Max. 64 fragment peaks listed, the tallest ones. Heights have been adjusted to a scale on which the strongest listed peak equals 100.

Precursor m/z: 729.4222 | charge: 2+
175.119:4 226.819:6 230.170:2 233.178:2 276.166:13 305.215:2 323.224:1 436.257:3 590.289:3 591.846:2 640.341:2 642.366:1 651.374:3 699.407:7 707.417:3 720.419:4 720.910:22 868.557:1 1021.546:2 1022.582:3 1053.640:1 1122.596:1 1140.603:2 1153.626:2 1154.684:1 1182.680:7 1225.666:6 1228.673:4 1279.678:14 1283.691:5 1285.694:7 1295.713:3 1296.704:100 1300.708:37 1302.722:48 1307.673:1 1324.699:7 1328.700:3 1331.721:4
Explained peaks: 175.119: y1 +R | 276.166: y2 +T | 590.289: y5 +GQE | 1022.582: y6 +K(tmtpro) | 436.257: b1 +(tmtpro)-M | 868.557: b2 +K(tmtpro) | 1053.640: b4 +GQ | 1182.680: b5 +E | 591.846: b5^2 | 642.366: b6^2 +T | 1154.684: a5 | 720.419: parent-H2O^2 | 720.910: parent-NH3^2 | 305.215: tag ion
Top candidate: (tmtpro)-MK(tmtpro)GQETR (99%)
Elemental formula: C49[13C]14H110N14[15N]4O18S | Mass error: -1.3 ppm | Share of listed intensity explained: 20% | Cleavages seen: 5 of 6 | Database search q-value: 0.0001

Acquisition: Digestion protease: trypsin. Spectra from Orbitrap Fusion Lumos.